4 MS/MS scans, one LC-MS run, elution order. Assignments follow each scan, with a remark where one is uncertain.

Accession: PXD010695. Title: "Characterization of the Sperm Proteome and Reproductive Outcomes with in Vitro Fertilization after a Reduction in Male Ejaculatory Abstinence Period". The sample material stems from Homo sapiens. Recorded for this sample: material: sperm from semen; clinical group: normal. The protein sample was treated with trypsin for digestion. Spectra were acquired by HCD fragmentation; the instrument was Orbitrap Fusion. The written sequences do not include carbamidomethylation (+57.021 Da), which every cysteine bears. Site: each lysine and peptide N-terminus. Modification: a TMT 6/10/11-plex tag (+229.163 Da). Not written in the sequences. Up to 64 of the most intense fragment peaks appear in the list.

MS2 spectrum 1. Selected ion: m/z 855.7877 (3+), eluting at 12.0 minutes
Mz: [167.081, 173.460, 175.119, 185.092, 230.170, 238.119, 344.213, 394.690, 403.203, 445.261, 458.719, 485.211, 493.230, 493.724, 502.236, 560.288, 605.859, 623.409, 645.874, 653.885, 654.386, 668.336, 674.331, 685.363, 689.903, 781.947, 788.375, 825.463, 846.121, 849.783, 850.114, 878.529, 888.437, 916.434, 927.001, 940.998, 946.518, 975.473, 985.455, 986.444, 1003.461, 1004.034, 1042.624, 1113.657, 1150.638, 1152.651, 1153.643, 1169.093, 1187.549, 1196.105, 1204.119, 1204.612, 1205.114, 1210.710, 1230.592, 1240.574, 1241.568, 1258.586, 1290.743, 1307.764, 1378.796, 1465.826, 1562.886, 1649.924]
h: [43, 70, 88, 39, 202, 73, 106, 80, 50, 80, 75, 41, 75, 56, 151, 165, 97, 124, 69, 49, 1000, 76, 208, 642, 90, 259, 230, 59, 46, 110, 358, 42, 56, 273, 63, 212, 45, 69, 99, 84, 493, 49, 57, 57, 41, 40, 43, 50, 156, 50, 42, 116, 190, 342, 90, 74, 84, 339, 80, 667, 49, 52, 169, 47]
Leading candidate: no confident match
Precursor neutral mass: 2564.341 Da

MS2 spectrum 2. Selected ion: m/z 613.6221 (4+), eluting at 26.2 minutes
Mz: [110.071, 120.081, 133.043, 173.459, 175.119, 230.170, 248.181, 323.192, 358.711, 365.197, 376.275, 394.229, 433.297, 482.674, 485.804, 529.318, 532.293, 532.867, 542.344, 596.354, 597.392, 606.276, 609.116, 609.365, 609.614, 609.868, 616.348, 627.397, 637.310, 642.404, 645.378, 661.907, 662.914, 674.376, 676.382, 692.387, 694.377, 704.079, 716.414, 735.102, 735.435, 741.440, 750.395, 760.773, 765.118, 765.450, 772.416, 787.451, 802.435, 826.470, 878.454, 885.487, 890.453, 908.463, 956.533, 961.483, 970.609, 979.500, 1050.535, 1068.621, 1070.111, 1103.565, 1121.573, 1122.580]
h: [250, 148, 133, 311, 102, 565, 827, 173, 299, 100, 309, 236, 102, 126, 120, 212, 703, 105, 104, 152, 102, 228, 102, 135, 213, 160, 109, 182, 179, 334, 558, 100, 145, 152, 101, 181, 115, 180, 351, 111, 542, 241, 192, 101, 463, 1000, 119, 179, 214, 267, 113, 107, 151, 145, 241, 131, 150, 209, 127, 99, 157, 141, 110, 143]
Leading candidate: none found
Precursor neutral mass: 2450.459 Da

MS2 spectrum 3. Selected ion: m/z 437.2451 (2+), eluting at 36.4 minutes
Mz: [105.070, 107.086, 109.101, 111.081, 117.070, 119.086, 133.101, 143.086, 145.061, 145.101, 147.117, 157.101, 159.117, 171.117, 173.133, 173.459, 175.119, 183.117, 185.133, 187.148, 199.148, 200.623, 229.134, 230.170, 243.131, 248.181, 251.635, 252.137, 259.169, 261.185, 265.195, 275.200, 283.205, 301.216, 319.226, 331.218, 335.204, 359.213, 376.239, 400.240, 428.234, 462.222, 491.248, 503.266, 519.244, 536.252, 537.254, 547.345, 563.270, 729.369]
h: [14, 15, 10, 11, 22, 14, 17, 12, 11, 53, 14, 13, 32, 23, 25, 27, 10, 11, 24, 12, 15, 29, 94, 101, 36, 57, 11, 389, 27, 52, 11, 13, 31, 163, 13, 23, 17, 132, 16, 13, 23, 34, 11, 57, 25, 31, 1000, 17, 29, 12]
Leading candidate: no reliable match
Precursor neutral mass: 872.476 Da

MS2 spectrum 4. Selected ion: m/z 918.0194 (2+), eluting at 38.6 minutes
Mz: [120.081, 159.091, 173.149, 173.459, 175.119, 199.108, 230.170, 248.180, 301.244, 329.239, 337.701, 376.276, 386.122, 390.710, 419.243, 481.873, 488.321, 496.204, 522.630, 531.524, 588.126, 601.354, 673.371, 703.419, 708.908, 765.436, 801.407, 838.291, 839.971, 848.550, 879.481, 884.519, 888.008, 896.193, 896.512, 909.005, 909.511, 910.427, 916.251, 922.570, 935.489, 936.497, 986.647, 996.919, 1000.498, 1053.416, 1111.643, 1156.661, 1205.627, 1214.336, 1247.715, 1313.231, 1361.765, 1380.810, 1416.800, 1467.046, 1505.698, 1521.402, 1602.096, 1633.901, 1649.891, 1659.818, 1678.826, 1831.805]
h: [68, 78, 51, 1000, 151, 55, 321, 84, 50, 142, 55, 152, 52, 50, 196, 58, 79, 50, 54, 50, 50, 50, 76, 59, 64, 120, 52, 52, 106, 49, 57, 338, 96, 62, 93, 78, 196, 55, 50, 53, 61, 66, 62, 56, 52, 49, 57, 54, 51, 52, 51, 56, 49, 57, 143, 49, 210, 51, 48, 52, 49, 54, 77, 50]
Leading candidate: not identified
Precursor neutral mass: 1834.024 Da